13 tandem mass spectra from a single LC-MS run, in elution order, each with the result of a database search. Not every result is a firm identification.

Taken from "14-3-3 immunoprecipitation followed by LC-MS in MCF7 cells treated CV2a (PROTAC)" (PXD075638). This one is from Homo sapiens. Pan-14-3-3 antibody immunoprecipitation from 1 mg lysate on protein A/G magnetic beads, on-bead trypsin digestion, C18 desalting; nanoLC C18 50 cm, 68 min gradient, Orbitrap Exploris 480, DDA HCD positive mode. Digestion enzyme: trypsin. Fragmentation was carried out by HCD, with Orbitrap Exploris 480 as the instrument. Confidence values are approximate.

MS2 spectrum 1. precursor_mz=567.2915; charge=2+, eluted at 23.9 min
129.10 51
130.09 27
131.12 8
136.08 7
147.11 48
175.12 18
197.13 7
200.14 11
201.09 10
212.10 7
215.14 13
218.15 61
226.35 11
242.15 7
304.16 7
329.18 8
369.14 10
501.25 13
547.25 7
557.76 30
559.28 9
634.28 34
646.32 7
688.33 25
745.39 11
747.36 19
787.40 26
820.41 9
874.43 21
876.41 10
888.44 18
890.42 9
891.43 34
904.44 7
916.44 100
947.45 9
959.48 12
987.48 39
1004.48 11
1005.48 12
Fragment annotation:
147.11 → y1
218.15 → y2
559.28 → b5
688.33 → b6
787.40 → b7
916.44 → b8
987.48 → b9
129.10 → y1-H2O
130.09 → y1-NH3
200.14 → y2-H2O
329.18 → y3-H2O
888.44 → a8
959.48 → a9
201.09 → EA internal
Suggested sequence: SSLRDEVEAK
Est. probability: 99%
Mass error: -3.5 ppm
Bonds covered: 5 of 9
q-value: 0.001
Protein: Kinesin-1 heavy chain (KIF5B, P33176)
Taxon: Homo sapiens
Observed mass: 1132.568 Da

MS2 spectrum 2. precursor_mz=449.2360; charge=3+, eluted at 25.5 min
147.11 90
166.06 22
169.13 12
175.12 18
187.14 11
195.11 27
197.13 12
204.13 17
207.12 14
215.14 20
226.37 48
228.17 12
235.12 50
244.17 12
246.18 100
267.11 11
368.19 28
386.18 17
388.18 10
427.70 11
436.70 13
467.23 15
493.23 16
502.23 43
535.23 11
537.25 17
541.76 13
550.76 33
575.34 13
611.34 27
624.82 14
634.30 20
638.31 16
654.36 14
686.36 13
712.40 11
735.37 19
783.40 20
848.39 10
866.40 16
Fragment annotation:
147.11 → y1
246.18 → y2
575.34 → y5
712.40 → y6
624.82 → y11^2
235.12 → b2
535.23 → b5
634.30 → b6
386.18 → b7^2
436.70 → b8^2
550.76 → b10^2
228.17 → y2-H2O
427.70 → b8-H2O^2
541.76 → b10-H2O^2
207.12 → a2
187.14 → TI-CO internal
197.13 → TI-H2O internal
215.14 → TI internal
267.11 → HE internal
467.23 → HTID internal
Suggested sequence: PHENGVHTIDVK
Est. probability: 99%
Mass error: +5.6 ppm
Bonds covered: 8 of 11
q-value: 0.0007
Protein: Filamin-B (FLNB, O75369)
Taxon: Homo sapiens
Observed mass: 1344.686 Da

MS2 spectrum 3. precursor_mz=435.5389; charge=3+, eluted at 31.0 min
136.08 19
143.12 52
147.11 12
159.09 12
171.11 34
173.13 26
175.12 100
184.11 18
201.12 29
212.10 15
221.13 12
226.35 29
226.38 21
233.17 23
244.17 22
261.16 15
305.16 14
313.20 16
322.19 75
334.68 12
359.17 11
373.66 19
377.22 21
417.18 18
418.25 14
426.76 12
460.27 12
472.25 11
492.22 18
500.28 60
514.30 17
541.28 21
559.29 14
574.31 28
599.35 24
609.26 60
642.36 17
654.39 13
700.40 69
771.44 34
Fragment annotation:
175.12 → y1
322.19 → y2
609.26 → y5
373.66 → y6^2
417.18 → y7^2
212.10 → b2
359.17 → b3
472.25 → b4
559.29 → b5
492.22 → b9^2
305.16 → y2-NH3
541.28 → b5-H2O
184.11 → a2
Suggested sequence: QT(-18.01)FLSHGDDFR
Est. probability: 50%
Other candidates: QTFLS(-18.01)HGDDFR (confidence 30%)
The fragments leave the site open.
Protein: Protein FAM83H (FAM83H, Q6ZRV2)
Taxon: Homo sapiens
Observed mass: 1303.595 Da

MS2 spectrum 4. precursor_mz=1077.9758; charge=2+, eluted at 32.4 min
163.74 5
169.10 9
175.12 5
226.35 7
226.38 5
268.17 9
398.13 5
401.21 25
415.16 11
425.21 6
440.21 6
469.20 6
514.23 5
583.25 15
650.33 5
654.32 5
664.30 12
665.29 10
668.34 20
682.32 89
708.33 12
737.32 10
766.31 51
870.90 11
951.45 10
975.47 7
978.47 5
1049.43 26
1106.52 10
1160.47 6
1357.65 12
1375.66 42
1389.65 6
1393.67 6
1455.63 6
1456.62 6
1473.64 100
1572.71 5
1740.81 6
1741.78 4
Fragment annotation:
175.12 → y1
401.21 → y3
766.31 → y6
1049.43 → y9
1473.64 → y13
737.32 → y13^2
1572.71 → y14
1740.81 → y16
870.90 → y16^2
415.16 → b5
583.25 → b7
682.32 → b8
978.47 → b11
1106.52 → b12
1389.65 → b15
668.34 → y6-H3PO4
951.45 → y9-H3PO4
1160.47 → y10-NH3
1375.66 → y13-H3PO4
1455.63 → y13-H2O
1456.62 → y13-NH3
398.13 → b5-NH3
664.30 → b8-H2O
665.29 → b8-NH3
654.32 → a8
169.10 → PA internal
268.17 → PAV internal
425.21 → PAQQ internal
Suggested sequence: GGQGDPAVPAQQPADPST(+79.97)PER
Est. probability: 65%
Other candidates: GGQGDPAVPAQQPADPS(+79.97)TPER (confidence 25%)
The fragments leave the site open.
Protein: Zinc finger protein 185 (ZNF185, O15231)
Taxon: Homo sapiens
Observed mass: 2153.937 Da

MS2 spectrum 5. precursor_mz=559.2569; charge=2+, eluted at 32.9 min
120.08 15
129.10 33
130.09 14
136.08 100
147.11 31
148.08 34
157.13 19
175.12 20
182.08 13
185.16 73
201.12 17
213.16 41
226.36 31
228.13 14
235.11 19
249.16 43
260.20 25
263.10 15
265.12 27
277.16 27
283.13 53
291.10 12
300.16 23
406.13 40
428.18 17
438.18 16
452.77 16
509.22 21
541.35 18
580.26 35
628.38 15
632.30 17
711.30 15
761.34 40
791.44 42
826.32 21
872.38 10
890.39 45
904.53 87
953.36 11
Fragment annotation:
175.12 → y1
632.30 → y5
761.34 → y6
890.39 → y7
228.13 → b2
Suggested sequence: (+43.01)-ALEEEQEAR
Est. probability: 30%
Observed mass: 1116.499 Da

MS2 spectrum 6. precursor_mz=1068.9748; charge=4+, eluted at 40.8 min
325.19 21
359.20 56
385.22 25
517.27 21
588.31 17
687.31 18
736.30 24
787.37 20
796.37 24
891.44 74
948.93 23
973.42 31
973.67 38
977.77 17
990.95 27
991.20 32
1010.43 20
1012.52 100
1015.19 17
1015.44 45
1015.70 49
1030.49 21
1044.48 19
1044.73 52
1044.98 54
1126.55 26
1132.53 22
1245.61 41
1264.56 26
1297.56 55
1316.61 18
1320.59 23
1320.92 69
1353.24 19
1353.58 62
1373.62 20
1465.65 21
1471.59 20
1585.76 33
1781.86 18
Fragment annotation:
385.22 → y3
1471.59 → y12
736.30 → y12^2
1353.24 → y37^3
1015.19 → y37^4
1132.53 → b12
1245.61 → b13
1316.61 → y11-H3PO4
1373.62 → y12-H3PO4
687.31 → y12-H3PO4^2
1465.65 → y26-H3PO4^2
1044.48 → parent-H3PO4^4
1015.44 → y37^4 M+1
1015.70 → y37^4 M+2
1044.73 → parent-H3PO4^4 M+1
1044.98 → parent-H3PO4^4 M+2
1353.58 → y37^3 M+1
Suggested sequence: SKPAPSESAGYGIPLKDGDEKTDEEAEGPYS(+79.97)DNEMLTHK
Est. probability: 50%
Observed mass: 4271.870 Da

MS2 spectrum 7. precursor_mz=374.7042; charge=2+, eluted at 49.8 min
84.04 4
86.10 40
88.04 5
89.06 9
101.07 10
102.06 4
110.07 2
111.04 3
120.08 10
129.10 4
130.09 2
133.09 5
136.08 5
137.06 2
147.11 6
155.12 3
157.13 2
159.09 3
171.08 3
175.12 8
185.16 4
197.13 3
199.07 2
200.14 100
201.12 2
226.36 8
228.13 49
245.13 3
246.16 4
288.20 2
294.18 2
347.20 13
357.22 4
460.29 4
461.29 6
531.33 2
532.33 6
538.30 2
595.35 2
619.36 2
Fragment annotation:
175.12 → y1
246.16 → y2
347.20 → y3
460.29 → y4
531.33 → y5
199.07 → b2-H2O
102.06 → a1
357.22 → ALTA internal
84.04 → Imm-E-H2O
86.10 → Imm-L/I
532.33 → y5 M+1
Suggested sequence: ESALTAR at M+1
Est. probability: 90%
Bonds covered: 5 of 6
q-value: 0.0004
Protein: Unconventional myosin-Ic (MYO1C, O00159)
Taxon: Homo sapiens
Observed mass: 747.394 Da (M+1 peak)

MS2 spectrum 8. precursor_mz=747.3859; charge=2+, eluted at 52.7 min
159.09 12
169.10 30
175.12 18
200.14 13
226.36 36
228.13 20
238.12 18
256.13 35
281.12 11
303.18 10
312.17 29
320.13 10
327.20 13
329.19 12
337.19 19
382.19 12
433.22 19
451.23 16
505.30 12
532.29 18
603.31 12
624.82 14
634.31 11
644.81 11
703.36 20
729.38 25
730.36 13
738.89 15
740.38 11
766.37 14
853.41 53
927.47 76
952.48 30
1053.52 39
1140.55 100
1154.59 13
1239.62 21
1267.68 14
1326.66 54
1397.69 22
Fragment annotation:
624.82 → y10^2
382.19 → b3
1053.52 → b9-H2O
Suggested sequence: MIHLESNFVQFK at M+1
Est. probability: 40%
Observed mass: 1492.757 Da (M+1 peak)

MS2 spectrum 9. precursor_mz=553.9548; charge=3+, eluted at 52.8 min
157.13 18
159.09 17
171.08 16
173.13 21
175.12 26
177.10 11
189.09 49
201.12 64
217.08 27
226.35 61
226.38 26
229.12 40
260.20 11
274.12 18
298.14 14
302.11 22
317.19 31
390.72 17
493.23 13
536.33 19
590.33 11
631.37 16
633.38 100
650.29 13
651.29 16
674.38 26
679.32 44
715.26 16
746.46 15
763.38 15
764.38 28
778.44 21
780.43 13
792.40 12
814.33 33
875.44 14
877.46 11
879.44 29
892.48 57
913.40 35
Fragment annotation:
175.12 → y1
536.33 → y4
633.38 → y5
317.19 → y5^2
746.46 → y6
715.26 → b6
814.33 → b7
913.40 → b8
Suggested sequence: VC(+57.02)C(+57.02)HGTVVLPTLFR at M+1
Est. probability: 85%
Bonds covered: 6 of 13
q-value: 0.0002
Protein: Rho GTPase-activating protein SYDE2 (SYDE2, Q5VT97)
Taxon: Homo sapiens
Observed mass: 1658.843 Da (M+1 peak)

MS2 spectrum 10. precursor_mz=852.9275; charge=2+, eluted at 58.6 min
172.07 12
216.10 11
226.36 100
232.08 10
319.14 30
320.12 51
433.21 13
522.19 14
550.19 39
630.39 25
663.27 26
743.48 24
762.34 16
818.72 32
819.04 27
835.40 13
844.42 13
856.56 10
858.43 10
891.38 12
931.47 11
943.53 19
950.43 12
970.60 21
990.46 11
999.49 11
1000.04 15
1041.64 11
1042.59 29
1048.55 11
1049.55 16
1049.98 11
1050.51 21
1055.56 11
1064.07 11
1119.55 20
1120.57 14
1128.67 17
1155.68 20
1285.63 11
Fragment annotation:
943.53 → y8
1042.59 → y9
1155.68 → y10
550.19 → b5
663.27 → b6
762.34 → b7
891.38 → b8
990.46 → b9
522.19 → a5
844.42 → parent-NH3^2
Suggested sequence: EN(-17.03)DAHLVEVNLNNIK
Est. probability: 35%
Observed mass: 1703.840 Da

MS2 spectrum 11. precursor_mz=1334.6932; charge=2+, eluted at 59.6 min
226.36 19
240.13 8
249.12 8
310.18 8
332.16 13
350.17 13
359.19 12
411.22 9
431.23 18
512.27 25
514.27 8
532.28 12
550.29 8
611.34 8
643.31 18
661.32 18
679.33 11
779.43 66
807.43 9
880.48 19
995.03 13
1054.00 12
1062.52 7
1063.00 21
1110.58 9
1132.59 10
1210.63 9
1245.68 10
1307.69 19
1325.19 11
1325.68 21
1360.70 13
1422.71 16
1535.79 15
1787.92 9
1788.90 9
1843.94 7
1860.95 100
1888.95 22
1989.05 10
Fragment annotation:
310.18 → y2
411.22 → y3
512.27 → y4
611.34 → y5
779.43 → y7
880.48 → y8
1110.58 → y20^2
1210.63 → y22^2
249.12 → b2
350.17 → b3
550.29 → b5
679.33 → b6
807.43 → b7
1132.59 → b10
1245.68 → b11
1360.70 → b12
1788.90 → b16
1843.94 → y17-H2O
332.16 → b3-H2O
431.23 → b4-H2O
532.28 → b5-H2O
661.32 → b6-H2O
1325.68 → parent-H2O^2
359.19 → TEK internal
Suggested sequence: TFTVTEKPEVIDAS(+27.99)ELTPAVTTYK
Est. probability: 85%
Mass error: +7.0 ppm
Bonds covered: 15 of 23
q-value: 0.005
Protein: Immunoglobulin G-binding protein G (spg, P06654)
Taxon: Streptococcus sp.
Observed mass: 2667.372 Da

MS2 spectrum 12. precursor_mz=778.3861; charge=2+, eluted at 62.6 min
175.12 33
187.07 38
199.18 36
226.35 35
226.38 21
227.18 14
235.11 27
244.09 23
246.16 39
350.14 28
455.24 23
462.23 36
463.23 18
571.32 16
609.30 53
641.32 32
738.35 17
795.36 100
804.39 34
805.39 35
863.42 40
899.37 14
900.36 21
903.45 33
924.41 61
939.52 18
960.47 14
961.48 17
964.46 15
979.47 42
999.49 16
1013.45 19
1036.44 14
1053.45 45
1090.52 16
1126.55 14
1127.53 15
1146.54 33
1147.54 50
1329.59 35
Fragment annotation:
863.42 → y7
964.46 → y8
1127.53 → y9
1329.59 → y11
227.18 → b2
199.18 → a2
Suggested sequence: ILN(+0.98)SYTPIDDFEK
Est. probability: 65%
Observed mass: 1554.758 Da

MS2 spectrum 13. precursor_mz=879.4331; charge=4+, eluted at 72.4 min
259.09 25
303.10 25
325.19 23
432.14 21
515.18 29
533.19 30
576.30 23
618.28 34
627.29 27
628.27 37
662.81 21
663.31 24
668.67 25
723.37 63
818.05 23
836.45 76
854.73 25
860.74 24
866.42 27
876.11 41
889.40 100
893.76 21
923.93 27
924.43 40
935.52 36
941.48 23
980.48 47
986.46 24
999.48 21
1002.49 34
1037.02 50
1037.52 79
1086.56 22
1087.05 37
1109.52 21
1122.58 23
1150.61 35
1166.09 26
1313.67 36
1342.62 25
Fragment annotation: nothing assigned
Suggested sequence: unidentified
Observed mass: 3513.703 Da